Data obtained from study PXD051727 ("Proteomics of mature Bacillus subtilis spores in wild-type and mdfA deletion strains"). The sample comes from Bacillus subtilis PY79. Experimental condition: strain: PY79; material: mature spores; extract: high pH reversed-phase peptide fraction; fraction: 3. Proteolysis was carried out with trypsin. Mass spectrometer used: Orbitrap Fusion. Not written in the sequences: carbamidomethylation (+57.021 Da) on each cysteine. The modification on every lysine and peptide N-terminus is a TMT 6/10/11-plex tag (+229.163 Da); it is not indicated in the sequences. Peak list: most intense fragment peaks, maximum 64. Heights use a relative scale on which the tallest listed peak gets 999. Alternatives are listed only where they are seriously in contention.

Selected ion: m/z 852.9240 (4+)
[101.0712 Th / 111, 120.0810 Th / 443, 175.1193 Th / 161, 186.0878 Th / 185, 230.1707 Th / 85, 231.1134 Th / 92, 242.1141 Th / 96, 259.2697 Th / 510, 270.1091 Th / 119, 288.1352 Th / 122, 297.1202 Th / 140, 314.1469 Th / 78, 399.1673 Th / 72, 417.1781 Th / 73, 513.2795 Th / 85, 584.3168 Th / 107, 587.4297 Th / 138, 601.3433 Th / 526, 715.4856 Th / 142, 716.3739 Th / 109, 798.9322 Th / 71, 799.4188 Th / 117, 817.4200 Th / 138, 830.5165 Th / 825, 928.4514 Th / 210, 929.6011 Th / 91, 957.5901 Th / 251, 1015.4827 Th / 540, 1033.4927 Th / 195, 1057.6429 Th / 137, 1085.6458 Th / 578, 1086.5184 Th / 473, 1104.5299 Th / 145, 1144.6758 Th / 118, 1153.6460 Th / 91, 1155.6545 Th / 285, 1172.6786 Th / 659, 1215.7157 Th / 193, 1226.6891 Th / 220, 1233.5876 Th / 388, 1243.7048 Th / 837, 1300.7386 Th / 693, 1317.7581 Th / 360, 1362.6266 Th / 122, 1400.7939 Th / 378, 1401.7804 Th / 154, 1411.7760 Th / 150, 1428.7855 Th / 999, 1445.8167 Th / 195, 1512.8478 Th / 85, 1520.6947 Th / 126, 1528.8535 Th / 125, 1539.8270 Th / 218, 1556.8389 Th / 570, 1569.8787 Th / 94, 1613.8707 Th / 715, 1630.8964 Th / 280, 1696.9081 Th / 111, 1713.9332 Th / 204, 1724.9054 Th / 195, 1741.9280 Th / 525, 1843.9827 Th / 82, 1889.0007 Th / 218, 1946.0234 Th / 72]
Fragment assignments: nothing assigned
Possible sequences: unidentified
Neutral mass: 3407.667 Da